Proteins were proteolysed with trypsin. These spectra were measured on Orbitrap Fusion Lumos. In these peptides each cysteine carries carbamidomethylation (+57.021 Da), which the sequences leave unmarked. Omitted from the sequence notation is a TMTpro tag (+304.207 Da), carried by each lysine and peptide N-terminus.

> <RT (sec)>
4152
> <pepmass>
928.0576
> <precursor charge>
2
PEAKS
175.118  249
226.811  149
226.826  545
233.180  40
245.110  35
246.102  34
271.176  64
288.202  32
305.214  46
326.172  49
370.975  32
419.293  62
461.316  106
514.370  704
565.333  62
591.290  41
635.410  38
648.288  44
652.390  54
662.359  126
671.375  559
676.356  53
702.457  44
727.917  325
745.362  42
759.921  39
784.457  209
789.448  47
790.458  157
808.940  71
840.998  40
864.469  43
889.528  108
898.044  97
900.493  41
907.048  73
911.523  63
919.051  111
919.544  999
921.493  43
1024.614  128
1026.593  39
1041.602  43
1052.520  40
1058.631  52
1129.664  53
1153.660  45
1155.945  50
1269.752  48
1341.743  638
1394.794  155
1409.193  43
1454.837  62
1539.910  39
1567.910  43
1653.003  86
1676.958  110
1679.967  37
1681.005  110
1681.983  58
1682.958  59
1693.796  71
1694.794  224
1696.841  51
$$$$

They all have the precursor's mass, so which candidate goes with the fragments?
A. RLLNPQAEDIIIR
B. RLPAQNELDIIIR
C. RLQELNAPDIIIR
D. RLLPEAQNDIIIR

C, namely RLQELNAPDIIIR. Count the b and y ions that match: 13 for A, 13 for B, 20 for C and 13 for D.

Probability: 99%
Peak labels: 919.544 -> precursor-NH3 2+; 514.370 -> y4; 1341.743 -> b9; 671.375 -> b9 2+; 727.917 -> b10 2+; 175.118 -> y1; 784.457 -> b11 2+; 1394.794 -> y12; 1024.614 -> y9; 919.051 -> precursor-H2O 2+; 1681.005 -> b12; 461.316 -> b1; 1653.003 -> a12; 271.176 -> y2-NH3; 911.523 -> y8; 1454.837 -> b10; 565.333 -> b7 2+; 1129.664 -> b7; 1058.631 -> b6; 326.172 -> int(PDI); 305.214 -> whole tag; 1153.660 -> y10; 702.457 -> b3; 1041.602 -> b6-NH3; 1567.910 -> b11; 840.998 -> b12 2+; 1539.910 -> a11; 288.202 -> y2